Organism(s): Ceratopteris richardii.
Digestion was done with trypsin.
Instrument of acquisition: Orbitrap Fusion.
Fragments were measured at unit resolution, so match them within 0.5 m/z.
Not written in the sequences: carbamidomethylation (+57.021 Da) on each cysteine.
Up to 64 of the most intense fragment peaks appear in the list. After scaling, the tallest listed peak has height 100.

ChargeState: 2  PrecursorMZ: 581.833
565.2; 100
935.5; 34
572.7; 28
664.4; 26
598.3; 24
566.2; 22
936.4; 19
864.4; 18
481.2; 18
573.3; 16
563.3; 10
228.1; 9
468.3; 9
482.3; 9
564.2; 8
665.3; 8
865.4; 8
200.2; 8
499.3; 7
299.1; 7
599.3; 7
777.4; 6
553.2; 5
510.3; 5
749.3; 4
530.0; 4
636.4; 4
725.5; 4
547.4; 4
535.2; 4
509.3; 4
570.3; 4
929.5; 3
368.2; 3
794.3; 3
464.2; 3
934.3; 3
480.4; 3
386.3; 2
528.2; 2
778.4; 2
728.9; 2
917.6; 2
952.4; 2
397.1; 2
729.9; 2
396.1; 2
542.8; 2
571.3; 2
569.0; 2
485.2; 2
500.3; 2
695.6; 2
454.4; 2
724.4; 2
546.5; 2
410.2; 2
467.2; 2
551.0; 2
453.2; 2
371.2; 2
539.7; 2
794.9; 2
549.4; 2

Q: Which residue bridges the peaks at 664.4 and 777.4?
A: Subtraction gives 113.0, which matches the residue mass of leucine or isoleucine (L/I) (113.1).

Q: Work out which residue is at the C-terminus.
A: It is lysine (K).

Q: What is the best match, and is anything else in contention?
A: NIASLVPPHSK (0.99)

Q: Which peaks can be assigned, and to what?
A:
- y5, 565.2
- y9, 935.5
- prec-H2O^2, 572.7
- y6, 664.4
- b6, 598.3
- y5 isotope, 566.2
- y9 isotope, 936.4
- y8, 864.4
- b5-H2O, 481.2
- b2, 228.1
- y4 or y9^2, 468.3
- y6 isotope, 665.3
- y8 isotope, 865.4
- a2, 200.2
- b5, 499.3
- b3, 299.1
- b6 isotope, 599.3
- y7, 777.4
- a6, 570.3
- b9, 929.5
- b4-H2O, 368.2
- b4, 386.3
- y7 isotope, 778.4
- b5 isotope, 500.3
- y3, 371.2

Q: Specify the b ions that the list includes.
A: b2, b3, b4, b5, b6 and b9.

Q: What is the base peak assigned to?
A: It is y5 at m/z 565.2: the last 5 residues (PPHSK), charge 1+.

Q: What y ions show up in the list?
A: y3, y5, y6, y7, y8 and y9.

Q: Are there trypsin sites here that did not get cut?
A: The peptide contains none.